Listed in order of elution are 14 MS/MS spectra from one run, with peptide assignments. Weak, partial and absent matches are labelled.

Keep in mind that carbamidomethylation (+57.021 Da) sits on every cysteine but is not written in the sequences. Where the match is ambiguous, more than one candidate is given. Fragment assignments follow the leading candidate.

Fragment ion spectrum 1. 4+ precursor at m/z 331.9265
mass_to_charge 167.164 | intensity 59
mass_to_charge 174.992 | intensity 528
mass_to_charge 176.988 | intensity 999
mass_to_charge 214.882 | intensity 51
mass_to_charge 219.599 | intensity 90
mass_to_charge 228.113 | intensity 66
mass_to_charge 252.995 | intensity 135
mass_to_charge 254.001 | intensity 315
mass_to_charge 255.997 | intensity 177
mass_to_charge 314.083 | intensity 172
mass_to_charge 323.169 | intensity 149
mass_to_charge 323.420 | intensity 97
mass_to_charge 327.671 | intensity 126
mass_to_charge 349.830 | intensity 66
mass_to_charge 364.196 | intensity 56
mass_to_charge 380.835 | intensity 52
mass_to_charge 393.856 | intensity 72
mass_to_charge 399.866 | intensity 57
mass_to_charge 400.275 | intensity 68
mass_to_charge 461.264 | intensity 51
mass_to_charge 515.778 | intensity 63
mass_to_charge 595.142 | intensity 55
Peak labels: none
Likeliest peptide: unidentified

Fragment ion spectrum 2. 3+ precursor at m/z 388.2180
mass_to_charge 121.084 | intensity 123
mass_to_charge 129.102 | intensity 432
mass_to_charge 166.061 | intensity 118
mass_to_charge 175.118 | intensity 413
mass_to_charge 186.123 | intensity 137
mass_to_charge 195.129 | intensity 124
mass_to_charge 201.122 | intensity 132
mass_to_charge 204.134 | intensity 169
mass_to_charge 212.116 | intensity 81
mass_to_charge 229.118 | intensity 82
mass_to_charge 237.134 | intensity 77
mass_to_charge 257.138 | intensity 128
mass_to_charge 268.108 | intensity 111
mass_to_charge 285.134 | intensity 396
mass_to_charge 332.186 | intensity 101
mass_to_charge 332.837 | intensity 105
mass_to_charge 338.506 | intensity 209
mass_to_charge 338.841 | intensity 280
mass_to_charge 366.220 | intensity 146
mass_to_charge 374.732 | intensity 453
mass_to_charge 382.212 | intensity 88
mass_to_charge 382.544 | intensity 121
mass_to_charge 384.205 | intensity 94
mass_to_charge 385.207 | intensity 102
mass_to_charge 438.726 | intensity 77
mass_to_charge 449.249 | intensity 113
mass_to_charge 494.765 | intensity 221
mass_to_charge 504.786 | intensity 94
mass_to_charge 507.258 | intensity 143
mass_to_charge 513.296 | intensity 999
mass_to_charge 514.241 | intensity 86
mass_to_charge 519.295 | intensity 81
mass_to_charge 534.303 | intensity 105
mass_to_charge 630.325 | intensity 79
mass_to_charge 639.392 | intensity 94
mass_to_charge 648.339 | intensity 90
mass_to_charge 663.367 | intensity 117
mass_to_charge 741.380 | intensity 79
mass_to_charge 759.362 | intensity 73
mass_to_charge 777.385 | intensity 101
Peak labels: none
Likeliest peptide: none found

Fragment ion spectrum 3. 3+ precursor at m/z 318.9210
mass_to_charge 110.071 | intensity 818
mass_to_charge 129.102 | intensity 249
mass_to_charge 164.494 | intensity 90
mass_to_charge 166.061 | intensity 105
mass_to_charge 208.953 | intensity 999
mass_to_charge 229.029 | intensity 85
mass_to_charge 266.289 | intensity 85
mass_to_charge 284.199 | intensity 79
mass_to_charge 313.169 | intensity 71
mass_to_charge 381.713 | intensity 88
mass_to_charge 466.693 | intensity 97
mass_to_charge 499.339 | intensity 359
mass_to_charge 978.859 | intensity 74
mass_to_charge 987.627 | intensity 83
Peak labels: none
Likeliest peptide: not identified

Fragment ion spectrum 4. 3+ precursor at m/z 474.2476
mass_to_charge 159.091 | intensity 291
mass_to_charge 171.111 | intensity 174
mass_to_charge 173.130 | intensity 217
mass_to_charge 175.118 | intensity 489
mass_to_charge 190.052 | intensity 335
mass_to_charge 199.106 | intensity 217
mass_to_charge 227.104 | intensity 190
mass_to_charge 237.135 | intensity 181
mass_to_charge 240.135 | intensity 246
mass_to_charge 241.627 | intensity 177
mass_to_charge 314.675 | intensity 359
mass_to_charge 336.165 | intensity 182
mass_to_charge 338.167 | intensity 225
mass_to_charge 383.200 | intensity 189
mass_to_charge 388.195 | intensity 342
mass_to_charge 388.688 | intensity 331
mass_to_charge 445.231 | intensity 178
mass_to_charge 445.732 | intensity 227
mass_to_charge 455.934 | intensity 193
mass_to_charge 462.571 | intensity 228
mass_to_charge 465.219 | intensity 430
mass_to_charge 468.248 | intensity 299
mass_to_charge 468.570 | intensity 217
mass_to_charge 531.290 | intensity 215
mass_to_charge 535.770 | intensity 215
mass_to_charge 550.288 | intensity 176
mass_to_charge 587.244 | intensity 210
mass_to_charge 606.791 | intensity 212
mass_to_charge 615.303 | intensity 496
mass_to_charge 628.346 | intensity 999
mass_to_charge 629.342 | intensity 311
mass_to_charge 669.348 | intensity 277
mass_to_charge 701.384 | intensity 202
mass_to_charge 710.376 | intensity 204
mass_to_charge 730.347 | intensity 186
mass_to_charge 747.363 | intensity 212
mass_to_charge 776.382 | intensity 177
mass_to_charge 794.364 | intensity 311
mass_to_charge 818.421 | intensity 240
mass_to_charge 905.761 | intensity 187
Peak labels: none
Likeliest peptide: no peptide assigned

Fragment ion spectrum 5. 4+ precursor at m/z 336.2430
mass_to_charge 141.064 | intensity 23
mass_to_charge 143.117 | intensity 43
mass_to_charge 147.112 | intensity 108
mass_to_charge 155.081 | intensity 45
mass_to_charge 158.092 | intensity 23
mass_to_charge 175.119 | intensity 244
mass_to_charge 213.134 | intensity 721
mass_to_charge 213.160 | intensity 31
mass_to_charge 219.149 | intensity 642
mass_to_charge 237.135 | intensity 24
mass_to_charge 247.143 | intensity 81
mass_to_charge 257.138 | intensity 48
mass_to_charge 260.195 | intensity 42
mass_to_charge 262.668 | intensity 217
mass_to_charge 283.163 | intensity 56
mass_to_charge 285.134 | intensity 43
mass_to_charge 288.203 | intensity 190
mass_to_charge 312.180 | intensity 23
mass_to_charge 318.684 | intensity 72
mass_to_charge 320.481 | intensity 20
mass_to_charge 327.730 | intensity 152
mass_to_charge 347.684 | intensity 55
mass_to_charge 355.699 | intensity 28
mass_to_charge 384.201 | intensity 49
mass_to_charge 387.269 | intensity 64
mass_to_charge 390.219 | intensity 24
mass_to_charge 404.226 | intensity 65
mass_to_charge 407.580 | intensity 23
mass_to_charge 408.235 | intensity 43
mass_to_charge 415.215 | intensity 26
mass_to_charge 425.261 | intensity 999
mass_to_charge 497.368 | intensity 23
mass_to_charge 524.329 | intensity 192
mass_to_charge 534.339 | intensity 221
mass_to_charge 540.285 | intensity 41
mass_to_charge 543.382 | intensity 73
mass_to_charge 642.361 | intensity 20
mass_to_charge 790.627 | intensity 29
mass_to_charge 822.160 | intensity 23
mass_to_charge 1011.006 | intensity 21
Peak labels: none
Likeliest peptide: no reliable match

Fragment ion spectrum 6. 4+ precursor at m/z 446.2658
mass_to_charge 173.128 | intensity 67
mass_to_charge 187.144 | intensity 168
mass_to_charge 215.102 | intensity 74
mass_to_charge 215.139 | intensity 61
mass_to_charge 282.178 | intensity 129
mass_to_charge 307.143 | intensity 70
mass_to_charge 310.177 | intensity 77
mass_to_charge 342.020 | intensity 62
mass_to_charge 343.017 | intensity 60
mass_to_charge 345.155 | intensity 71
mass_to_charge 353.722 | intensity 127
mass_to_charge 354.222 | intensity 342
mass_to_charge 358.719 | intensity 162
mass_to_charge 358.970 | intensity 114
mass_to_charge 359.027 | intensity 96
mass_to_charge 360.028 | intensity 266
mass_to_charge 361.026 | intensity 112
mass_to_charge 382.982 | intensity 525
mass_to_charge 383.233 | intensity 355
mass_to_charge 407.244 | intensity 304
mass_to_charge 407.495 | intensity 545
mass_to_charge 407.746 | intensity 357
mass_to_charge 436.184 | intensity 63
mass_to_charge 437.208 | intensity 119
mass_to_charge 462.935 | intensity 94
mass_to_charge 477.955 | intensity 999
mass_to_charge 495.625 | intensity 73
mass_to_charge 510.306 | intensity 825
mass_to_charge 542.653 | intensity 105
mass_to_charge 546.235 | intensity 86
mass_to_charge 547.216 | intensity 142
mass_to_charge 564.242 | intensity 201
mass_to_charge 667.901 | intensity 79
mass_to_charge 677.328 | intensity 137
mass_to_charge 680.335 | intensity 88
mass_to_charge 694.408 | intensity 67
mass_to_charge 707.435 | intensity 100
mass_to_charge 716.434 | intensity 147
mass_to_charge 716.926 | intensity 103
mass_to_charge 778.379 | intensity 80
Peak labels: none
Likeliest peptide: unassigned

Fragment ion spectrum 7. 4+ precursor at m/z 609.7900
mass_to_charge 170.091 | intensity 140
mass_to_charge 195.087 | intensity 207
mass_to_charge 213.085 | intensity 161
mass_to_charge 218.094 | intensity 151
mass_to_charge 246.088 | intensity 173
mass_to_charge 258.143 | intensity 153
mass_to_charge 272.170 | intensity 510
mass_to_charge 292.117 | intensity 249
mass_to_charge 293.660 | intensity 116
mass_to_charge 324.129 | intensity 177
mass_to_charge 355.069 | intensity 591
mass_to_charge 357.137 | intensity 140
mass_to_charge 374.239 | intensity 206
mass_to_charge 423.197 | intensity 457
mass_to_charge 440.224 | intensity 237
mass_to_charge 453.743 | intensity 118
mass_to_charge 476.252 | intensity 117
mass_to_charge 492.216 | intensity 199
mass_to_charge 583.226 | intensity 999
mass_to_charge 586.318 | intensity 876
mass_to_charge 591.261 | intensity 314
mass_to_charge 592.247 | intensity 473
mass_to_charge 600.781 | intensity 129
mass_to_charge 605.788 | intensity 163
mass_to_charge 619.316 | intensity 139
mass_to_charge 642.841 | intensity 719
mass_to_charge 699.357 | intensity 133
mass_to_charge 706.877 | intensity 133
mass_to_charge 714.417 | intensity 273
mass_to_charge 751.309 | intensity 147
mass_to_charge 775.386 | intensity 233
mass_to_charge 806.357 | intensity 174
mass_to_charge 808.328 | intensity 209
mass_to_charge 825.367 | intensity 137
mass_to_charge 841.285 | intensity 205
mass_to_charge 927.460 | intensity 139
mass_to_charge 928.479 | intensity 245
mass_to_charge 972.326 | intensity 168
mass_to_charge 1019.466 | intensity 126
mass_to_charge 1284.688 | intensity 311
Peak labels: none
Likeliest peptide: not identified

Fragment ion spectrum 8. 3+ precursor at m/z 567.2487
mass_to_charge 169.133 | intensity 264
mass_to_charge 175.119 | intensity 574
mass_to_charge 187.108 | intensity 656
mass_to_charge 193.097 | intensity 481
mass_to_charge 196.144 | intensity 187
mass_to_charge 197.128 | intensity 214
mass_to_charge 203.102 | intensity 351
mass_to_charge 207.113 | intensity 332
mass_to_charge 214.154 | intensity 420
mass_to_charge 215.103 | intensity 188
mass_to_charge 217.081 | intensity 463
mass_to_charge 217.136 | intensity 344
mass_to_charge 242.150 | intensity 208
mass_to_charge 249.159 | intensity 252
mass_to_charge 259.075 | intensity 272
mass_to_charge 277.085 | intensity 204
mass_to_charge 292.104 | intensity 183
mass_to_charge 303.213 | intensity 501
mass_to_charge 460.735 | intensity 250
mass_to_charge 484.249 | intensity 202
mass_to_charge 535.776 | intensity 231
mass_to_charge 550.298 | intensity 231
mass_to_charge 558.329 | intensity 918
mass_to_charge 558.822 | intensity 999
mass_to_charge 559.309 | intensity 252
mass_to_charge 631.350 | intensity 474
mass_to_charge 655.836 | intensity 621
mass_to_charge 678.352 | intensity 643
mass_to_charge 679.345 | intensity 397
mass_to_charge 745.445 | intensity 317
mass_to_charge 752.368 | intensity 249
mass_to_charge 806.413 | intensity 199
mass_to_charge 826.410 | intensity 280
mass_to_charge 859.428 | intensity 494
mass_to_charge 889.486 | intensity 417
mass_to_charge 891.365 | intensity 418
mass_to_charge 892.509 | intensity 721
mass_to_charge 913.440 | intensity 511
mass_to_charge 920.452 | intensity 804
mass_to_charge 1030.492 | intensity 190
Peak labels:
| m/z | ion |
|---|---|
| 752.368 | y6 |
| 920.452 | y8 +PA |
| 460.735 | y8++ |
| 203.102 | a2 |
Likeliest peptide: TECGSTGSPASSFHFK
Reliability: uncertain
Close rivals: none in contention

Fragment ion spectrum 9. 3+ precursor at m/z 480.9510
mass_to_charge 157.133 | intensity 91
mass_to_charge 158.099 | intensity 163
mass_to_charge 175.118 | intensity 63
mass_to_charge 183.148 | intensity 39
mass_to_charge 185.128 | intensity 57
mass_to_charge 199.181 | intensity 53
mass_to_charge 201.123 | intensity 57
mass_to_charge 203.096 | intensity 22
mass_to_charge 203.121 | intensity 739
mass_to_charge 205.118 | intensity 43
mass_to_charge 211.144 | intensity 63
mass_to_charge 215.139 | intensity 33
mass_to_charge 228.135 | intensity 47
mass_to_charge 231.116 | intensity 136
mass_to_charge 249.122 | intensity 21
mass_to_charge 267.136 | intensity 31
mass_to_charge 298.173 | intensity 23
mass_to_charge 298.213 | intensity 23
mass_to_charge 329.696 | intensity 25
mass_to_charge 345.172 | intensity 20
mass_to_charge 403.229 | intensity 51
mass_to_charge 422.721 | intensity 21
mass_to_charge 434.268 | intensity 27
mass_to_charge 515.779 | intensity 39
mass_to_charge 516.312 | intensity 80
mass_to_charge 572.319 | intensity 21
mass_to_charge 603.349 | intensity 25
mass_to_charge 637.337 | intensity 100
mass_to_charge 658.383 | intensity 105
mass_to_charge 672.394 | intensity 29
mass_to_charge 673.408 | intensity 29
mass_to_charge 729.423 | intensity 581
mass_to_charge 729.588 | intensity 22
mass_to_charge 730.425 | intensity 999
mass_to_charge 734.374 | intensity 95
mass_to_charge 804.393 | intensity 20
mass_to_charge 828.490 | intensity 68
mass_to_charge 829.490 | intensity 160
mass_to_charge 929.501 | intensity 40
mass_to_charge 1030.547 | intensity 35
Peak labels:
| m/z | ion |
|---|---|
| 658.383 | y6 |
| 329.696 | y6++ |
| 929.501 | y9 +GDV |
| 1030.547 | y10 +T |
| 515.779 | y10++ |
| 572.319 | y11++ +L |
| 185.128 | b2 +AL |
| 298.213 | b3 +L |
| 157.133 | a2 |
Likeliest peptide: ALLLTGDVPQTGKK
Reliability: probable
Close rivals: none in contention
PTMs: none; Monoisotopic mass: 1439.8348 Da; Bonds covered: 5 of 13; Stretches of unproven order: A1-L2, G6-V8, P9-K14
Another precursor seems to contribute: MVGGVLVER/2 at m/z 480.27, with y1 175.118, b2 231.116, y3 403.229, y4 516.312, y7 729.423, y8 828.490

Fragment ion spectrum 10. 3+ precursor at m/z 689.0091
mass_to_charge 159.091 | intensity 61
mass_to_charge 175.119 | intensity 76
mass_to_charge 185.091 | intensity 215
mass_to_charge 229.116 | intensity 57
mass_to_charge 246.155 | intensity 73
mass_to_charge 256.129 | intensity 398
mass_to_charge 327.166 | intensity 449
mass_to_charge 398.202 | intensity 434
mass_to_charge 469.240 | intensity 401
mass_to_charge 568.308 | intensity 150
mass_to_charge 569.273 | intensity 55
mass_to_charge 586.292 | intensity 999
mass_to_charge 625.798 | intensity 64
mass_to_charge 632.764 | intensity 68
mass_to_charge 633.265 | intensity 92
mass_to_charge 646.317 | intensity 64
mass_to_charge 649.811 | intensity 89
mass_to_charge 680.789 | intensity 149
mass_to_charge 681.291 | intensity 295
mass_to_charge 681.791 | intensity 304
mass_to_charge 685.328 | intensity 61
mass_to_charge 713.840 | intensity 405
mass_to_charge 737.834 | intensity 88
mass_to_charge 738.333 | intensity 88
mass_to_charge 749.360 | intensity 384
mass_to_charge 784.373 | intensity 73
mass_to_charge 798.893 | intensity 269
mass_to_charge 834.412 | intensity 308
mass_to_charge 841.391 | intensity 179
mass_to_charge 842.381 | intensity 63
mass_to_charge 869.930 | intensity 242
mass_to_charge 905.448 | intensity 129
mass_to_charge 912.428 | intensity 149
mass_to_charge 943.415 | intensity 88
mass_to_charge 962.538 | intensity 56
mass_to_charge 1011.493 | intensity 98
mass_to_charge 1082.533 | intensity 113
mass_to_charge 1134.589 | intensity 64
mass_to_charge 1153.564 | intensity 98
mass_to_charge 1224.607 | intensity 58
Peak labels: none
Likeliest peptide: unassigned

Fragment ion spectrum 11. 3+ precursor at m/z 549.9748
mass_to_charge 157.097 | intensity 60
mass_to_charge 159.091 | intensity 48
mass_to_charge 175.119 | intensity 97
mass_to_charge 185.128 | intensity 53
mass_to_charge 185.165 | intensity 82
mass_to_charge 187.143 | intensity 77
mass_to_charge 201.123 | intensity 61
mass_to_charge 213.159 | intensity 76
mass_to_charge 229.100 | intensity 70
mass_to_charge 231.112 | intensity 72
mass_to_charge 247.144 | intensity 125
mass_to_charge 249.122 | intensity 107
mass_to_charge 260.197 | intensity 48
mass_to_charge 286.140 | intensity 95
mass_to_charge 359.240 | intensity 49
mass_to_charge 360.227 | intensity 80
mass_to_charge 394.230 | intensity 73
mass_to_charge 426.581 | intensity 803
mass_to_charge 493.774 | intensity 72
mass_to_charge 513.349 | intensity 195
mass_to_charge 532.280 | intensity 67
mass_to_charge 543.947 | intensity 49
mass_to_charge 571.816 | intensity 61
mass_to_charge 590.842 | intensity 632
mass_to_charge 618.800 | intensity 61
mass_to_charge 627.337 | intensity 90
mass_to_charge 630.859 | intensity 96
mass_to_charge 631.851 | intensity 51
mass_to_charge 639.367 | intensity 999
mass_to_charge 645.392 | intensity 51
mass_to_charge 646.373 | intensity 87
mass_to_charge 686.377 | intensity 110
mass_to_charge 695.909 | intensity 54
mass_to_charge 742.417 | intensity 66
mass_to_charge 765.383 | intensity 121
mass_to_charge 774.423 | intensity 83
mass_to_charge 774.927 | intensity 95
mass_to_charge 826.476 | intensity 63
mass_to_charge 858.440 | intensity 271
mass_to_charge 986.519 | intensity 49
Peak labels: none
Likeliest peptide: no reliable match

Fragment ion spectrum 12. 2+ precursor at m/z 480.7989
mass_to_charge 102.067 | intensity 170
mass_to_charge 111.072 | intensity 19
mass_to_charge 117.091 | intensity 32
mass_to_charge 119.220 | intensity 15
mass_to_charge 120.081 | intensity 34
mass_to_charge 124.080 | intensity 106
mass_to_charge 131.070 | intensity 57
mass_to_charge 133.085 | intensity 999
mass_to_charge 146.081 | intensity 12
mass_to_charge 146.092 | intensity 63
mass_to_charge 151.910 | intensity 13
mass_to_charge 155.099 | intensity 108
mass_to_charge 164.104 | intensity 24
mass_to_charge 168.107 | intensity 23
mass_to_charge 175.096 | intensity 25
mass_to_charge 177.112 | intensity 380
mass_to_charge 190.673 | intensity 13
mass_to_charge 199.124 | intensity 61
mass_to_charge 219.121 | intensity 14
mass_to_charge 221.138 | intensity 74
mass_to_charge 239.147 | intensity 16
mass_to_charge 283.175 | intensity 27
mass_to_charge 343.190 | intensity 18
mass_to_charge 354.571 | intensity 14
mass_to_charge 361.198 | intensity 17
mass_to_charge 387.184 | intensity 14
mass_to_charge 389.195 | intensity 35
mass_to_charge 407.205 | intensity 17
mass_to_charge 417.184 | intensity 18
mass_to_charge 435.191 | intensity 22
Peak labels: none
Likeliest peptide: unassigned

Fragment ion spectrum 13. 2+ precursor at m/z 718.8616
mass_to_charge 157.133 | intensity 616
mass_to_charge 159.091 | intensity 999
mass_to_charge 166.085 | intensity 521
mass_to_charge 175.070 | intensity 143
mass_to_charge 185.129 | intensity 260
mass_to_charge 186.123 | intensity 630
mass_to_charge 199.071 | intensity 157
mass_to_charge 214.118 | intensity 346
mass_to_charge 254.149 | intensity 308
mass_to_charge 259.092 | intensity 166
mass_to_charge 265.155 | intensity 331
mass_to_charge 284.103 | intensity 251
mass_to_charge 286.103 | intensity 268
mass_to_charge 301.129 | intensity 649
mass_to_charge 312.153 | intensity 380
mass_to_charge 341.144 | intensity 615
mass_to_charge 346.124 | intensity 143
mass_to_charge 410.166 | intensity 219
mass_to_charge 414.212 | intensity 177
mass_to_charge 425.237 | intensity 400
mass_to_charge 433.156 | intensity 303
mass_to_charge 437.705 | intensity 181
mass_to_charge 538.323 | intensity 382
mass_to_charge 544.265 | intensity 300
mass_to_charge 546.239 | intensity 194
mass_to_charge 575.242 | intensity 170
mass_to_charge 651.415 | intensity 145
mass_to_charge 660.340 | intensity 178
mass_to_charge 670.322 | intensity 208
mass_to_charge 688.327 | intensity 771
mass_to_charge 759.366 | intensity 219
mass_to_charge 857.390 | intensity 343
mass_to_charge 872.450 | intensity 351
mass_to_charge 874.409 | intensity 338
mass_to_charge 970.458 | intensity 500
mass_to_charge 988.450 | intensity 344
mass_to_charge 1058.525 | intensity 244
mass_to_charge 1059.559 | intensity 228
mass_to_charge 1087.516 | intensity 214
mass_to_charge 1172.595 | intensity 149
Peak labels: none
Likeliest peptide: unidentified

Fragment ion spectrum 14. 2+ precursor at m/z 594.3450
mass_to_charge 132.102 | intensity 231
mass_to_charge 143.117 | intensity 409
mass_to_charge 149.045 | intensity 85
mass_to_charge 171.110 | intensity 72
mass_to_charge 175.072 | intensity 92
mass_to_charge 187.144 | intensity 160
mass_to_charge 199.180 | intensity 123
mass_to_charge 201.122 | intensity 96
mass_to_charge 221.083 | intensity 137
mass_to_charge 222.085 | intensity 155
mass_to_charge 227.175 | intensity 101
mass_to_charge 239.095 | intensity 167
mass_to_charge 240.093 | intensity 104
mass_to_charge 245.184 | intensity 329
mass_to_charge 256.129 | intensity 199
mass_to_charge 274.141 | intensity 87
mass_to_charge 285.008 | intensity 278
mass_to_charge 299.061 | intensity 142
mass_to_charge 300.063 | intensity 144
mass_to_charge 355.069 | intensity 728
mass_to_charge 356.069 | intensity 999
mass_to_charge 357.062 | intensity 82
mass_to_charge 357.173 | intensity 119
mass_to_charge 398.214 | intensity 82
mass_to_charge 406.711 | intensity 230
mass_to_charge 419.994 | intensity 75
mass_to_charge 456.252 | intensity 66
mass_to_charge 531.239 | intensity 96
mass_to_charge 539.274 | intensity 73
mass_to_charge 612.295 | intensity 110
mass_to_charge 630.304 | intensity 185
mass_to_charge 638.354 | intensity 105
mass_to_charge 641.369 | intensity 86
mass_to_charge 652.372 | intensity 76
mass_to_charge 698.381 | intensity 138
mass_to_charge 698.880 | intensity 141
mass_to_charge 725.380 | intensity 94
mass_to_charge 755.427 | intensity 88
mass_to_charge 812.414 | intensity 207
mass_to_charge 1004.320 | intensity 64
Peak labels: none
Likeliest peptide: no confident match

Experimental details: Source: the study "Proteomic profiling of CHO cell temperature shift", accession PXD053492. Species sampled: Cricetulus griseus. The sample: strain: CHO-K1 (monoclonal antibody producing); material: cells; medium: SFM-II; treatment: temperature shift to 31 °C. Peptides were produced with trypsin as the protease. The instrument in this experiment was Orbitrap Eclipse; ions were fragmented by HCD.